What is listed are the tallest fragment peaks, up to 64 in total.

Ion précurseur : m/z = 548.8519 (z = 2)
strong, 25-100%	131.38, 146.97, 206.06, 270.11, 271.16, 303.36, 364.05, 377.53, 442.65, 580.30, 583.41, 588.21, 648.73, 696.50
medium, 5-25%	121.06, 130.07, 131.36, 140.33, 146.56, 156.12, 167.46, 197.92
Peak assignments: b3-H2O 270.11; y5 583.41; y6 696.50
Call: ASEILPLLLK
Confidence: weak, 60%
Other candidates: something unlisted - weak, 40%
Precursor neutral mass: 1095.689 Da

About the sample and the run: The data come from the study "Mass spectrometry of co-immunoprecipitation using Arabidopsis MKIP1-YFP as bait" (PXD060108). Sample source (organism): Arabidopsis thaliana. Sample conditions: strain: Col-0; extract: anti-YFP co-immunoprecipitate. The digestion used trypsin. MS used: Q Exactive. Note that fragments of known charge are reported as if singly charged.